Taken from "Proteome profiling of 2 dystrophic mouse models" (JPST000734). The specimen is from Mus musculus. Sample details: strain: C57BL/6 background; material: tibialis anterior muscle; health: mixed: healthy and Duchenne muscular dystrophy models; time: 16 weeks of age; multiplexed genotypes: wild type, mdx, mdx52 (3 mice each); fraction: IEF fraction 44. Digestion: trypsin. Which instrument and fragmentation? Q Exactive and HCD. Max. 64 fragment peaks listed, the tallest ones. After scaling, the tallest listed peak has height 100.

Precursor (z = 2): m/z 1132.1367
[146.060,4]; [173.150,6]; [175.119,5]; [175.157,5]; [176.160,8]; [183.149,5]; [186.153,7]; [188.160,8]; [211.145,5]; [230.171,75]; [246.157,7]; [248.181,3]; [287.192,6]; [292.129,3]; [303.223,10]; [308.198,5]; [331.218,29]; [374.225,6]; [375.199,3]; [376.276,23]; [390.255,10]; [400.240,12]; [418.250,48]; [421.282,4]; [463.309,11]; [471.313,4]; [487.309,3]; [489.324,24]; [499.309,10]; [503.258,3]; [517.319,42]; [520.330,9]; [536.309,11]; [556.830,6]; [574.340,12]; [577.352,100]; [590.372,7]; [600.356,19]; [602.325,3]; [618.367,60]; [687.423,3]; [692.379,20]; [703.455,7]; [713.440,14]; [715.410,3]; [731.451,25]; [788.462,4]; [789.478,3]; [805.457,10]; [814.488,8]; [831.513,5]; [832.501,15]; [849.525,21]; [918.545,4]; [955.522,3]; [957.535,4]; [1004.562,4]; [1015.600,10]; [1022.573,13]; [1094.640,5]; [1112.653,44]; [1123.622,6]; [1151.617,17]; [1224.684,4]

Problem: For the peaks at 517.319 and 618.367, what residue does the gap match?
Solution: Observed 101.048, residue mass 101.048, matched to threonine (T).

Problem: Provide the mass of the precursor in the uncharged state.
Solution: 2262.259 Da, obtained as 2 × (m/z − 1.00728).

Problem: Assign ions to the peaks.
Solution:
- 376.276: y1 +K[TMT6plex]
- 463.309: y2 +S
- 520.330: y3 +G
- 577.352: y4 +G
- 692.379: y5 +D
- 805.457: y6 +L
- 918.545: y7 +L
- 1015.600: y8 +P
- 1112.653: y9 +P
- 556.830: y9++
- 331.218: b1 +[TMT6plex]-T
- 418.250: b2 +S
- 517.319: b3 +V
- 618.367: b4 +T
- 731.451: b5 +L
- 832.501: b6 +T
- 1022.573: b7 +W[Trp->Kynurenin]
- 1151.617: b8 +E
- 1094.640: y9-H2O
- 400.240: b2-H2O
- 499.309: b3-H2O
- 600.356: b4-H2O
- 713.440: b5-H2O
- 814.488: b6-H2O
- 1004.562: b7-H2O
- 303.223: a1
- 390.255: a2
- 489.324: a3
- 590.372: a4
- 703.455: a5
- 1123.622: precursor-NH3++
- 183.149: PL-CO internal
- 211.145: PL internal
- 292.129: TW[Trp->Kynurenin] internal
- 308.198: PPL internal
- 421.282: PPLL internal
- 536.309: PPLLD internal
- 230.171: tag ion

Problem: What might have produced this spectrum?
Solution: [TMT6plex]-TSVTLTW[Trp->Kynurenin]EPPLLDGGSK[TMT6plex] (probable, 90%)